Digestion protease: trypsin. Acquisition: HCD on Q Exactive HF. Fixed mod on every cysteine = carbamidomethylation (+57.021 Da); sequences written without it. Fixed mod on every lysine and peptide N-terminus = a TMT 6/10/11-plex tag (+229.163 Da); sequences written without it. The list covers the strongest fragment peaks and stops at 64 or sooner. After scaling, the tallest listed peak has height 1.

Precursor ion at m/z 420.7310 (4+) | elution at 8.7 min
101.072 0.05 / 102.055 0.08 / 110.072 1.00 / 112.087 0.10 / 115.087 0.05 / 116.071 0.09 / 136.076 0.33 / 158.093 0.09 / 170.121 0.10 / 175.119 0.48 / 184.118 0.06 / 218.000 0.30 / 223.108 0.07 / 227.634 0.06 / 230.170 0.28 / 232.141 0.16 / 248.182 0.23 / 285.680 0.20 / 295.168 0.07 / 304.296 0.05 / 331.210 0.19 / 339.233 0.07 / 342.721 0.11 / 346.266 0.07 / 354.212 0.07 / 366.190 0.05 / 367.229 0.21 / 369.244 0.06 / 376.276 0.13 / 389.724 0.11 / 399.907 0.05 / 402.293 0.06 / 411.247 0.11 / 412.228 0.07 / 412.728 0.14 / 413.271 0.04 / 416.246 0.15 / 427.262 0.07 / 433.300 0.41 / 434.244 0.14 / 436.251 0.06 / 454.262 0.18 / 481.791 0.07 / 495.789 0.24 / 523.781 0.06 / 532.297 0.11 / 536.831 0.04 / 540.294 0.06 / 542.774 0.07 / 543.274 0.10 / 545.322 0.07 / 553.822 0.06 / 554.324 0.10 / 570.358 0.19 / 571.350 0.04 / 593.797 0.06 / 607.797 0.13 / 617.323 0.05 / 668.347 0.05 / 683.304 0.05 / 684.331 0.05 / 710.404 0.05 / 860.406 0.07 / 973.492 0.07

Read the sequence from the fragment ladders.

The precursor appears at m/z 420.7310 with charge 4+; its neutral mass is 1678.895 Da.

y series, C-terminal end first, starting from the mass of water plus a proton (19.018):
y1 376.276: +357.258 = K(+229.16)
y2 433.300: +57.024 = G
y3 570.358: +137.058 = H
Intact peptide (MH+) less the final y ion: 1109.54 = unidentified residues

b-ion series, N-terminus onward, starting at 1.007 (a proton):
b1 367.229: +366.222 = H with the terminal +229.16
b2 454.262: +87.033 = S
b3 617.323: +163.061 = Y
b5 860.406: +243.083 = possibly D + Q, or E + N, or G + W (order not shown)
b6 973.492: +113.086 = L/I

Across the two ladders, b 973.492 to the complement of y 570.358: 137.06 = H

So far the sequence reads HSY[243.083]LHHGK, with masses in place of the unread parts. Leu and Ile weigh the same, so both are written L.

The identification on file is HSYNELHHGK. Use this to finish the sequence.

NE accounts for the 243.083 gap (calc. 243.086).
Peptide mass: 1678.895 Da (calculated).

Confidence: very strong, 99%
Interpreted peaks: y1 at 376.276, y2 at 433.300, y3 at 570.358, y3^2 at 285.680, y4^2 at 354.212, y7^2 at 532.297, b1 at 367.229, b1^2 at 184.118, b2 at 454.262, b2^2 at 227.634, b3 at 617.323, b4^2 at 366.190, b5 at 860.406, b6 at 973.492, y7-17^2 at 523.781, b2-18 at 436.251, a1 at 339.233, immonium E at 102.055, immonium H at 110.072, immonium Y at 136.076, cleaved tag at 230.170